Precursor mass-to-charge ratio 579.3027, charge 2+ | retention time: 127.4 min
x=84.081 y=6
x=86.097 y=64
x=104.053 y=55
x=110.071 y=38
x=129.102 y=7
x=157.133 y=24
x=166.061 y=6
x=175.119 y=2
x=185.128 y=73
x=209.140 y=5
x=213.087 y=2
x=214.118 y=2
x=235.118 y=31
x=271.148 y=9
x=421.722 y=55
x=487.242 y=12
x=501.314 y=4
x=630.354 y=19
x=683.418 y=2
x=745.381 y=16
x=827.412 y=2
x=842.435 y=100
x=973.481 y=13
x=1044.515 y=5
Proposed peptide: IAMPDELVNR (0.99)
Error: -0.2 ppm; Explained intensity: 81%; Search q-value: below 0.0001; Source protein: Uncharacterized protein (PP_0020, Q88RV9); Protein's organism: Pseudomonas putida; Measured neutral mass: 1156.591 Da; Residues the ladder does not order: L7-N9
Identified fragments: y1+ = 175.119; y4+ = 501.314; y5+ = 630.354; y6+ = 745.381; y7+ = 842.435; y7++ = 421.722; y8+ = 973.481; y8++ = 487.242; y9+ = 1044.515; b2+ = 185.128; a2+ = 157.133; internal-PD = 213.087; internal-VN = 214.118; immonium L/I = 86.097; immonium M = 104.053

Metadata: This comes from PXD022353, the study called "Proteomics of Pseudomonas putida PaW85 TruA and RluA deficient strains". Taxonomy: Pseudomonas putida KT2440. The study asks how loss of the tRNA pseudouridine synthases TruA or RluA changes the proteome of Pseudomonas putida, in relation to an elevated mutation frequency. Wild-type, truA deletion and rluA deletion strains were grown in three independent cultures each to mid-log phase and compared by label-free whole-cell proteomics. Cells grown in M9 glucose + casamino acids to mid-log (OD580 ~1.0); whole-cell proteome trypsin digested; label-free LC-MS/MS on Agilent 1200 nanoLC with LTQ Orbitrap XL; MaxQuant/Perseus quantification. The sample: strain: PaW85 (KT2440 isogenic); material: whole cells; genotype: rluA deletion; medium: M9 glucose + casamino acids; time: mid-log phase. Proteolysis was carried out with trypsin. The spectra were recorded on LTQ Orbitrap XL.